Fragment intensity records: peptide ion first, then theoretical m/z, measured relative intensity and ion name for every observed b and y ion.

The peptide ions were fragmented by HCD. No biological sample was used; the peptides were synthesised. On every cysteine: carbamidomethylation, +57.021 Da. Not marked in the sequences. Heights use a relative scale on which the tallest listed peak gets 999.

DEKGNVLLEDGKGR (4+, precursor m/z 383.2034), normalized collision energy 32
[532.28,999] [y5]  [661.33,979] [y6]  [417.26,776] [y4]  [387.71,727] [y7 2+]  [322.16,508] [b6 2+]  [544.24,445] [b5]
[643.30,433] [b6]  [232.14,298] [y2]  [209.13,246] [y4 2+]  [331.17,208] [y6 2+]  [266.65,181] [y5 2+]  [774.41,177] [y7]
[175.12,175] [y1]  [444.25,146] [y8 2+]  [430.19,105] [b4]  [245.08,91] [b2]  [360.24,64] [y3]  [373.17,30] [b3]
[756.39,26] [b7]  [180.62,18] [y3 2+]  [887.49,17] [y8]  [378.70,15] [b7 2+]  [272.62,14] [b5 2+]

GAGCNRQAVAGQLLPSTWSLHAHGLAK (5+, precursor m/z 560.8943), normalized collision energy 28
[702.87,999] [y13 2+]  [585.78,373] [b12 2+]  [468.92,254] [y13 3+]  [642.32,244] [b13 2+]  [654.35,95] [y12 2+]  [493.24,75] [b10 2+]
[521.75,63] [b11 2+]  [610.83,59] [y11 2+]  [914.43,49] [b9]  [733.41,47] [y7]  [457.72,43] [b9 2+]  [933.53,33] [y9]
[596.35,32] [y6]  [759.41,28] [y14 2+]  [186.09,26] [b3]  [560.31,26] [y10 2+]  [1170.54,26] [b12]  [218.15,26] [y2]
[525.31,25] [y5]  [388.26,25] [y4]  [815.36,25] [b8]  [129.07,21] [b2]  [408.18,19] [b8 2+]  [1042.48,17] [b11]
[985.46,17] [b10]  [1119.61,17] [y10]  [846.49,16] [y8]  [147.11,14] [y1]  [815.96,10] [y15 2+]  [698.86,10] [b14 2+]
[616.26,9] [b6]  [467.27,8] [y9 2+]  [506.61,7] [y14 3+]  [744.32,6] [b7]  [331.23,6] [y3]  [1220.65,4] [y11]
[423.75,4] [y8 2+]

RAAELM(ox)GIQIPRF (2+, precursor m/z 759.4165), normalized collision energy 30
[676.88,999] [b12 2+]  [1099.59,774] [b10]  [419.24,722] [y3]  [428.23,636] [b4]  [1090.61,342] [y9]  [986.51,335] [b9]
[830.49,289] [y7]  [858.45,239] [b8]  [532.32,215] [y4]  [1361.72,164] [y12]  [166.09,137] [y1]  [228.15,128] [b2]

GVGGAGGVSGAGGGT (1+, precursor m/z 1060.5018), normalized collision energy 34
[506.22,999] [y7]  [399.20,722] [b6]  [456.22,525] [b7]  [342.18,420] [b5]  [419.19,346] [y6]  [291.13,317] [y4]
[555.29,256] [b8]  [271.14,253] [b4]  [362.17,240] [y5]  [214.12,200] [b3]  [642.32,187] [b9]  [719.33,157] [y10]
[605.29,139] [y8]  [770.38,121] [b11]  [699.34,110] [b10]  [177.09,107] [y2]  [157.10,103] [b2]  [662.31,98] [y9]
[904.41,94] [y13]  [120.07,40] [y1]  [941.44,40] [b14]  [884.42,39] [b13]  [234.11,37] [y3]  [827.40,37] [b12]
[847.39,36] [y12]  [790.37,34] [y11]